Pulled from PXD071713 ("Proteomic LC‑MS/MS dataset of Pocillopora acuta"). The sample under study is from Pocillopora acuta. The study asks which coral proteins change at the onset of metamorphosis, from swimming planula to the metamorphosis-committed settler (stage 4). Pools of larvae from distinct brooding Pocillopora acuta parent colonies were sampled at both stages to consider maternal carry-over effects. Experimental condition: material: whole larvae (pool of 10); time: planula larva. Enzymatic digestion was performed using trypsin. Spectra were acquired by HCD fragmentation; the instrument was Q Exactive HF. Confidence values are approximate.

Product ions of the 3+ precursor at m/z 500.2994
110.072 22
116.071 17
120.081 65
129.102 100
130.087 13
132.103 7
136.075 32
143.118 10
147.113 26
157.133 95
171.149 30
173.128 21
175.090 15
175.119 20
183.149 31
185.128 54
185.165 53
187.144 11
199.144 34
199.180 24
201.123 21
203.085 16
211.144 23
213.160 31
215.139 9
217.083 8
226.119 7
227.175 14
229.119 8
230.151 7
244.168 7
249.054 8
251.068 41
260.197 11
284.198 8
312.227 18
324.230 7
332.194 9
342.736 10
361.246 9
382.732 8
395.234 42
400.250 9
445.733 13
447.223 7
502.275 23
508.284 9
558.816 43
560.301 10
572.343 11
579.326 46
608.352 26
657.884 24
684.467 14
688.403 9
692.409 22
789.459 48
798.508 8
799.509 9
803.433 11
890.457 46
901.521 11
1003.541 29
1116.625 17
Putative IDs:
1. ALVVLLSDKIDNAK (prob. 99%)
Mass error: -0.2 ppm; Intensity explained: 42%; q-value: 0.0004
Peaks accounted for:
110.072 22 ?
116.071 17 ?
120.081 65 ?
129.102 100 y1-H2O
130.087 13 y1-NH3
132.103 7 ?
136.075 32 ?
143.118 10 ?
147.113 26 y1
157.133 95 a2
171.149 30 ?
173.128 21 ?
175.090 15 ?
175.119 20 ?
183.149 31 ?
185.128 54 b2
185.165 53 ?
187.144 11 ?
199.144 34 ?
199.180 24 ?
201.123 21 y2-NH3
203.085 16 ?
211.144 23 ?
213.160 31 ?
215.139 9 ?
217.083 8 ?
226.119 7 ?
227.175 14 ?
229.119 8 ?
230.151 7 ?
244.168 7 ?
249.054 8 ?
251.068 41 ?
260.197 11 ?
284.198 8 b3
312.227 18 int LVV
324.230 7 ?
332.194 9 y3
342.736 10 ?
361.246 9 ?
382.732 8 ?
395.234 42 ?
400.250 9 ?
445.733 13 y8++
447.223 7 y4
502.275 23 y9++
508.284 9 ?
558.816 43 y10++
560.301 10 y5
572.343 11 ?
579.326 46 ?
608.352 26 y11++
657.884 24 y12++
684.467 14 ?
688.403 9 y6
692.409 22 ?
789.459 48 ?
798.508 8 ?
799.509 9 ?
803.433 11 y7
890.457 46 y8
901.521 11 ?
1003.541 29 y9
1116.625 17 y10